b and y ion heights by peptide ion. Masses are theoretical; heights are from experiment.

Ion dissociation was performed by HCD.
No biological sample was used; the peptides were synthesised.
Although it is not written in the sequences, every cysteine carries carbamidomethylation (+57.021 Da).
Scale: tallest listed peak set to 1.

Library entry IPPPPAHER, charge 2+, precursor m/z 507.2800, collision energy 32
BEGIN PEAKS
(175.119, 0.02) = y1
(211.144, 0.22) = b2
(305.159, 0.05) = y5^2
(308.197, 0.02) = b3
(353.685, 0.34) = y6^2
(402.212, 0.45) = y7^2
(450.738, 0.82) = y8^2
(609.310, 0.12) = y5
(706.363, 0.27) = y6
(803.416, 1.00) = y7
(900.469, 0.03) = y8
END PEAKS

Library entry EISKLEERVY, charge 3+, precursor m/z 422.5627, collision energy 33
BEGIN PEAKS
(182.081, 0.14) = y1
(243.134, 0.04) = b2
(281.150, 0.03) = y2
(437.251, 0.18) = y3
(458.261, 0.03) = b4
(468.761, 0.18) = y7^2
(512.277, 0.36) = y8^2
(566.293, 0.66) = y4
(695.336, 0.70) = y5
(808.420, 1.00) = y6
(936.515, 0.02) = y7
END PEAKS

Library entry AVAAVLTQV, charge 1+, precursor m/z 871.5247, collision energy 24
BEGIN PEAKS
(242.150, 0.07) = b3
(246.145, 0.10) = y2
(313.187, 0.42) = b4
(347.193, 0.15) = y3
(412.255, 0.95) = b5
(460.277, 0.32) = y4
(525.340, 1.00) = b6
(559.345, 0.15) = y5
(626.387, 0.72) = b7
(630.382, 0.08) = y6
(701.419, 0.08) = y7
(754.446, 0.49) = b8
END PEAKS

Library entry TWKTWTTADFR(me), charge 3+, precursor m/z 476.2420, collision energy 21
BEGIN PEAKS
(189.135, 0.02) = y1
(261.637, 0.12) = y4^2
(288.134, 0.42) = b2
(312.161, 0.31) = y5^2
(336.203, 0.66) = y2
(352.182, 0.09) = b5^2
(362.685, 0.09) = y6^2
(402.706, 0.29) = b6^2
(416.229, 0.03) = b3
(451.230, 0.63) = y3
(453.229, 0.14) = b7^2
(488.748, 0.03) = b8^2
(517.277, 0.10) = b4
(522.267, 0.81) = y4
(546.261, 0.14) = b9^2
(570.296, 1.00) = y9^2
(623.315, 0.78) = y5
(663.336, 0.39) = y10^2
(703.356, 0.11) = b5
(724.362, 0.15) = y6
(804.404, 0.21) = b6
(1011.489, 0.03) = y8
END PEAKS

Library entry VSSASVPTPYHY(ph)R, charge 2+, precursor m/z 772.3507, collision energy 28
BEGIN PEAKS
(175.119, 0.02) = y1
(187.108, 0.02) = b2
(345.177, 0.02) = b4
(418.149, 0.02) = y2
(432.209, 0.06) = b5
(507.216, 0.12) = y7^2
(531.277, 0.05) = b6
(555.208, 0.02) = y3
(556.750, 0.04) = y8^2
(635.784, 0.03) = y10^2
(679.300, 0.02) = y11^2
(722.816, 0.02) = y12^2
(815.324, 0.12) = y5
(916.371, 0.02) = y6
(1013.424, 1.00) = y7
(1112.492, 0.07) = y8
(1199.525, 0.09) = y9
END PEAKS

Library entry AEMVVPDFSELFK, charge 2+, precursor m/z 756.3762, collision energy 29
BEGIN PEAKS
(147.113, 0.01) = y1
(201.087, 0.23) = b2
(294.181, 0.02) = y2
(332.127, 0.37) = b3
(407.265, 0.02) = y3
(431.196, 0.33) = b4
(491.748, 0.06) = y8^2
(530.264, 0.06) = b5
(536.308, 0.01) = y4
(541.282, 0.03) = y9^2
(623.340, 0.02) = y5
(770.408, 0.07) = y6
(885.435, 0.02) = y7
(982.488, 1.00) = y8
(1081.556, 0.30) = y9
(1180.625, 0.10) = y10
(1311.665, 0.04) = y11
END PEAKS

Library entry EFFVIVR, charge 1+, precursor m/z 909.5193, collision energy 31
BEGIN PEAKS
(175.119, 0.60) = y1
(274.187, 0.11) = y2
(277.118, 0.33) = b2
(424.187, 1.00) = b3
(523.255, 0.72) = b4
(636.339, 0.16) = b5
(780.477, 0.43) = y6
END PEAKS

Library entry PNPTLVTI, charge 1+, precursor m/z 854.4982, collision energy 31
BEGIN PEAKS
(212.103, 1.00) = b2
(233.150, 0.15) = y2
(309.156, 0.21) = b3
(410.203, 0.72) = b4
(523.287, 0.75) = b5
(622.356, 0.60) = b6
(643.403, 0.55) = y6
(723.404, 0.21) = b7
END PEAKS

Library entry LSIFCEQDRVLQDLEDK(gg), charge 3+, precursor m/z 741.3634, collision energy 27
BEGIN PEAKS
(201.123, 0.44) = b2
(261.156, 0.53) = y1
(314.207, 0.10) = b3
(376.183, 0.58) = y2
(461.276, 0.04) = b4
(505.225, 0.17) = y3
(575.271, 0.07) = b9^2
(615.328, 0.02) = y9^2
(618.309, 0.17) = y4
(621.307, 0.01) = b5
(624.806, 0.07) = b10^2
(672.841, 0.04) = y10^2
(681.348, 0.02) = b11^2
(733.336, 0.18) = y5
(736.871, 0.06) = y11^2
(745.377, 0.04) = b12^2
(750.349, 0.01) = b6
(801.392, 0.12) = y12^2
(802.891, 0.09) = b13^2
(859.433, 0.01) = b14^2
(861.395, 0.11) = y6
(881.407, 0.57) = y13^2
(923.954, 0.01) = b15^2
(954.941, 1.00) = y14^2
(974.479, 0.09) = y7
(1011.483, 0.35) = y15^2
(1055.000, 0.38) = y16^2
(1073.547, 0.02) = y8
(1149.536, 0.01) = b9
(1229.648, 0.02) = y9
(1248.604, 0.06) = b10
(1344.675, 0.02) = y10
(1361.688, 0.03) = b11
(1601.777, 0.01) = y12
(1604.774, 0.02) = b13
(1761.807, 0.02) = y13
END PEAKS

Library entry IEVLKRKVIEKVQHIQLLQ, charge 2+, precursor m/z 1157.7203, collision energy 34
BEGIN PEAKS
(147.076, 0.20) = y1
(243.134, 0.17) = b2
(260.160, 0.13) = y2
(342.202, 0.12) = b3
(373.245, 0.03) = y3
(501.303, 0.06) = y4
(718.472, 0.06) = b12^2
(739.482, 0.09) = b6
(751.446, 0.11) = y6
(782.501, 0.12) = b13^2
(851.030, 0.83) = b14^2
(867.577, 0.07) = b7
(879.505, 0.05) = y7
(907.572, 1.00) = b15^2
(966.646, 0.18) = b8
(971.602, 0.86) = b16^2
(1028.144, 0.98) = b17^2
(1036.657, 0.04) = y17^2
(1079.730, 0.16) = b9
(1084.686, 0.77) = b18^2
(1106.668, 0.06) = y9
(1208.772, 0.26) = b10
(1336.867, 0.22) = b11
(1435.936, 0.20) = b12
(1563.995, 0.31) = b13
(1701.053, 0.11) = b14
(1814.137, 0.07) = b15
END PEAKS

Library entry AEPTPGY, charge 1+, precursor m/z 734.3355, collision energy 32
BEGIN PEAKS
(182.081, 0.02) = y1
(201.087, 0.04) = b2
(239.103, 0.04) = y2
(298.140, 0.03) = b3
(336.155, 1.00) = y3
(399.187, 0.03) = b4
(437.203, 0.04) = y4
(534.256, 0.08) = y5
END PEAKS

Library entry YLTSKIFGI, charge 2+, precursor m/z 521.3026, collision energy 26
BEGIN PEAKS
(132.102, 0.04) = y1
(189.123, 0.08) = y2
(277.155, 0.36) = b2
(336.192, 0.04) = y3
(378.202, 0.04) = b3
(383.229, 0.02) = y7^2
(439.771, 0.01) = y8^2
(449.276, 0.02) = y4
(664.403, 0.15) = y6
(706.413, 0.04) = b6
(765.451, 1.00) = y7
(853.482, 0.05) = b7
(878.535, 0.10) = y8
(910.503, 0.04) = b8
END PEAKS

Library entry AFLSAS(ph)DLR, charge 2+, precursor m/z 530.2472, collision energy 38
BEGIN PEAKS
(175.119, 0.35) = y1
(219.113, 0.41) = b2
(288.203, 1.00) = y2
(332.197, 0.03) = b3
(403.230, 0.05) = y3
(728.297, 0.12) = y6
(841.382, 0.03) = y7
END PEAKS

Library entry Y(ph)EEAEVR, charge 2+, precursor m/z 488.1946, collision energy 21
BEGIN PEAKS
(175.119, 0.21) = y1
(274.187, 0.25) = y2
(366.680, 0.01) = y6^2
(373.080, 0.71) = b2
(403.230, 0.27) = y3
(474.267, 0.60) = y4
(502.122, 0.17) = b3
(573.159, 0.08) = b4
(603.310, 1.00) = y5
(702.202, 0.09) = b5
(732.352, 0.10) = y6
(801.270, 0.06) = b6
END PEAKS